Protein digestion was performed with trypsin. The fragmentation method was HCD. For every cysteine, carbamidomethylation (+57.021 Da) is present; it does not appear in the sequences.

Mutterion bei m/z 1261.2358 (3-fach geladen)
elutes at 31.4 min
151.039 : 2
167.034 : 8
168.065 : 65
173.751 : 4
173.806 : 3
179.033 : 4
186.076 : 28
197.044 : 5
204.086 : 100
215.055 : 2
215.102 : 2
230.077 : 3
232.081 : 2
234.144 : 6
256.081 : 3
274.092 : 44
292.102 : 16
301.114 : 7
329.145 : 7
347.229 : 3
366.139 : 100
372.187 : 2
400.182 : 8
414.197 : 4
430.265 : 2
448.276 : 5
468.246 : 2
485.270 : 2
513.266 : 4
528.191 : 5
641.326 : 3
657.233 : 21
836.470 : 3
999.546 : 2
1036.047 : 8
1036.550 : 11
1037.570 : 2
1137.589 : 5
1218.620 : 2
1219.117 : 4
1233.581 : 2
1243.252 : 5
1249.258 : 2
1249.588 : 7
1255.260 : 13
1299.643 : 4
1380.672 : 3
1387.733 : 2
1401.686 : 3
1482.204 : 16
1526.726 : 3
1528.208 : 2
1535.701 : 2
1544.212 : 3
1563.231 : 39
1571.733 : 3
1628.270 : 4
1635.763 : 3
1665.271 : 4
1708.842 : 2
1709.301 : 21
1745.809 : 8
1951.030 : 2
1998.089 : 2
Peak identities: 234.144: y2 +SK, 347.229: y3 +L, 448.276: y4 +T, 836.470: y8, 1380.672: y12, 215.102: b2 +VD, 329.145: b3 +N, 400.182: b4 +A, 513.266: b5 +L, 641.326: b6 +Q, 430.265: y4-H2O, 372.187: a4, 485.270: a5
Leading candidate: VDNALQS[+79.9663]GNSQESVTEQDSKDSTYS[+79.9663]LSSTLTLSK with an M+2 precursor
Est. probability: 0.15
Other contenders: VDNALQSGNS[+79.9663]QESVTEQDSKDSTYS[+79.9663]LSSTLTLSK with an M+2 precursor [0.10]; VDNALQSGNSQESVTEQDS[+79.9663]KDSTYS[+79.9663]LSSTLTLSK with an M+2 precursor [0.10]; VDNALQSGNSQES[+79.9663]VTEQDSKDSTYS[+79.9663]LSSTLTLSK with an M+2 precursor [0.10]